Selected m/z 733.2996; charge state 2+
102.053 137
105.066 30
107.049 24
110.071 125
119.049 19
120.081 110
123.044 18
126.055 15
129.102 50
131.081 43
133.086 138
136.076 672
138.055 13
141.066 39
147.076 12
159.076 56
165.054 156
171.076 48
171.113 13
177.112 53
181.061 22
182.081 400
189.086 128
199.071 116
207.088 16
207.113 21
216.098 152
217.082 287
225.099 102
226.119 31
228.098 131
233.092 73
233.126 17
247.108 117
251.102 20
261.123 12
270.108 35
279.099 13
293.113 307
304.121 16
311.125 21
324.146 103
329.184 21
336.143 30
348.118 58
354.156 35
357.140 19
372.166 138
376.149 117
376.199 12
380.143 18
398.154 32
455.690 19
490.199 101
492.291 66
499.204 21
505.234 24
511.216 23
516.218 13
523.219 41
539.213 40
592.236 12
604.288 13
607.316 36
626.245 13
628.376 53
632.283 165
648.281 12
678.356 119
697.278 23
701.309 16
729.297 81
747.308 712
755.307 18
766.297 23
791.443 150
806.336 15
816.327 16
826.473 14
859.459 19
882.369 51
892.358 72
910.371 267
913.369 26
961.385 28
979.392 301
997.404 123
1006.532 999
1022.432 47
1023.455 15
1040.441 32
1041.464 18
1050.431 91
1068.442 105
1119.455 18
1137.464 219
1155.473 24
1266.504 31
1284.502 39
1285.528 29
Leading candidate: HSFPYDYSASEY (secure)
Elemental formula: C68H84N14O23
Error: +0.9 ppm
Backbone bonds with an ion: 9 of 11
Taxon: Homo sapiens
Measured neutral mass: 1464.585 Da
Fragment annotation:
- 747.308: b6
- 136.076: imm(Y)
- 182.081: y1
- 293.113: y2-H2O
- 979.392: b8-H2O
- 217.082: internal-SE
- 910.371: b7
- 1137.464: b10-H2O
- 632.283: b5
- 372.166: b3
- 102.053: imm(E)
- 189.086: internal-SE-CO
- 110.071: imm(H)
- 997.404: b8
- 376.149: internal-PYD
- 199.071: internal-SE-H2O
- 120.081: imm(F)
- 1068.442: b9
- 225.099: b2
- 490.199: b8-H2O 2+
- 1050.431: b9-H2O
- 729.297: b6-H2O
- 233.092: internal-YS-H2O
- 892.358: b7-H2O
- 159.076: internal-SA
- 131.081: internal-SA-CO
- 523.219: internal-FPYD
- 539.213: internal-PYDY
- 141.066: internal-SA-H2O
- 354.156: b3-H2O
- 1040.441: a9
- 398.154: y3
- 1266.504: b11-H2O
- 1155.473: b10
- 697.278: internal-PYDYSA
- 311.125: y2
- 499.204: b8 2+
- 251.102: internal-YS
- 455.690: b7 2+
- 380.143: y3-H2O
- 233.126: internal-PY-CO
- 207.088: b2-H2O
- 604.288: a5
- 626.245: internal-PYDYS
- 279.099: internal-YD
- 261.123: internal-PY

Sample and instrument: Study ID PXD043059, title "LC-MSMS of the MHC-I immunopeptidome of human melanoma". Species of origin: Homo sapiens. Sample conditions: extract: MHC class I immunoprecipitated peptides. No enzymatic digestion preceded the measurement of these peptides. Instrument: orbitrap.